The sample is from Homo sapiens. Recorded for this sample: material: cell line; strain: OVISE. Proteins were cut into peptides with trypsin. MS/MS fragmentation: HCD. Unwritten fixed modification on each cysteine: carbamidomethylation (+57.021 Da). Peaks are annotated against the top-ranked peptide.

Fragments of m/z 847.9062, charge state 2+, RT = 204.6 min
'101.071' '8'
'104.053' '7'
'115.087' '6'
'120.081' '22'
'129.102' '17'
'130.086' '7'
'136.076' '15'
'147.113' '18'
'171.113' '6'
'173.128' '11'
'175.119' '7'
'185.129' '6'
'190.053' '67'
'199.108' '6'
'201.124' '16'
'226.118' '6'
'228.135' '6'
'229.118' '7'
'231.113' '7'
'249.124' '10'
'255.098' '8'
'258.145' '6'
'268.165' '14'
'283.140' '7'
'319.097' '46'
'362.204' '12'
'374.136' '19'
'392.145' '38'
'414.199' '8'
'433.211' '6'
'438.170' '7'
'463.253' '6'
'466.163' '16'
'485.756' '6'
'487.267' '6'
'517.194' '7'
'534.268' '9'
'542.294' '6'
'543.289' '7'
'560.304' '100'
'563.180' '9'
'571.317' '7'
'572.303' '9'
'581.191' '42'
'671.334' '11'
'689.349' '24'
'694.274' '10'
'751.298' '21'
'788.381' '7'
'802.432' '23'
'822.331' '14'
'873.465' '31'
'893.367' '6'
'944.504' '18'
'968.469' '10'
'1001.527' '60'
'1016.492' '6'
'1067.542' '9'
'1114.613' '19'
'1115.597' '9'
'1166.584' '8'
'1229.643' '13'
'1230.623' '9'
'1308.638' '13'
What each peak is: 147.113 (y1) | 362.204 (y3) | 463.253 (y4) | 560.304 (y5) | 689.349 (y6) | 802.432 (y7) | 873.465 (y8) | 944.504 (y9) | 1001.527 (y10) | 1114.613 (y11) | 1229.643 (y12) | 190.053 (b1) | 319.097 (b2) | 466.163 (b3) | 581.191 (b4) | 694.274 (b5) | 751.298 (b6) | 822.331 (b7) | 893.367 (b8) | 129.102 (y1-H2O) | 130.086 (y1-NH3) | 258.145 (y2-NH3) | 542.294 (y5-H2O) | 671.334 (y6-H2O) | 255.098 (b2-CH4SO) | 517.194 (b4-CH4SO) | 563.180 (b4-H2O) | 438.170 (a3) | 171.113 (int(LG)) | 185.129 (int(AL)) | 199.108 (int(PT)) | 201.124 (int(DL-CO)) | 229.118 (int(DL)) | 374.136 (int(EFD-H2O)) | 392.145 (int(EFD)) | 414.199 (int(PTSQ)) | 433.211 (int(FDLG)) | 101.071 (immonium Q) | 104.053 (immonium M) | 120.081 (immonium F)
Rank 1: (+42.01)-M(+15.99)EFDLGAALEPTSQK
Conf.: confident, 99%
Other contenders: none
Modified residues: acetylation on the N-terminus and oxidation on M1
Elemental formula: C73H115N17O27S
Calculated monoisotopic mass: 1693.7869 Da
Error: +6.5 ppm
Intensity explained: 79%
Bond coverage: 13 of 14
From protein: Immortalization up-regulated protein (IMUP, Q9GZP8)
Protein positions: 1-15
Species: Homo sapiens
Measured neutral mass: 1693.798 Da
Stretches of unproven order: S13-Q14